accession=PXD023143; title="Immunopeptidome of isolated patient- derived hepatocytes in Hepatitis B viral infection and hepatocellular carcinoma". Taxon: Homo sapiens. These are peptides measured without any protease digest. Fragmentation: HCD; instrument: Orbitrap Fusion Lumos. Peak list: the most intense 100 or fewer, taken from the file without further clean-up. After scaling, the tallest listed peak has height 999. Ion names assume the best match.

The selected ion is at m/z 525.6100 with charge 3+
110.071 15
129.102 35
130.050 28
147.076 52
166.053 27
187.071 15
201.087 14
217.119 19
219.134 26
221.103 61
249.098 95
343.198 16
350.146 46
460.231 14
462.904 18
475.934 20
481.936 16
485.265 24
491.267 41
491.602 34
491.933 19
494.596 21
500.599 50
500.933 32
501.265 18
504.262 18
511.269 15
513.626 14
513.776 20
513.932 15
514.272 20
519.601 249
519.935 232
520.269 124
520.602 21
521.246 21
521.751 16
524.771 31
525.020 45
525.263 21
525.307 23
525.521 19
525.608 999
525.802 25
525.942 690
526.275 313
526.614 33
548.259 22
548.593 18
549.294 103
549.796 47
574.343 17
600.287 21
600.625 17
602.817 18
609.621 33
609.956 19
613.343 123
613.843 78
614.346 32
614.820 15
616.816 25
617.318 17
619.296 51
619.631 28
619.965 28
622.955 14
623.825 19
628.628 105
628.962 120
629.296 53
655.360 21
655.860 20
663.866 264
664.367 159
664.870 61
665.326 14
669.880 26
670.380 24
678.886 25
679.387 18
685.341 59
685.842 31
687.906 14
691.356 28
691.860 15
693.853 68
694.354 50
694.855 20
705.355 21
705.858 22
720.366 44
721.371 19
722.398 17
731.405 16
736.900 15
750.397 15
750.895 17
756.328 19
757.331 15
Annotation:
110.071 H immonium
221.103 a2
249.098 b2
343.198 y4
350.146 b3
460.231 b4-H2O
513.776 y9(2+)
525.608 precursor(3+)
525.942 precursor(3+) isotope
526.275 precursor(3+) 2nd isotope
526.614 precursor(3+) 3rd isotope
549.294 y10(2+)
549.796 y10(2+) isotope
613.343 y11(2+)
613.843 y11(2+) isotope
614.346 y11(2+) 2nd isotope
616.816 b10(2+)
617.318 b10(2+) isotope
663.866 y12(2+)
664.367 y12(2+) isotope
664.870 y12(2+) 2nd isotope
685.341 b12-NH3(2+)
685.842 b12-NH3(2+) isotope
693.853 b12(2+)
694.354 b12(2+) isotope
694.855 b12(2+) 2nd isotope
750.397 b13(2+)
750.895 b13(2+) isotope
Proposed peptide: [Gln->pyro-Glu]-QHTKANRQREPGLG
Probability: 99%
Precursor mass error: +0.5 ppm
Bonds covered: 7 of 13
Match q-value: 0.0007
Order not fixed by the main ion series: Q1-H2, N6-E10, P11-G12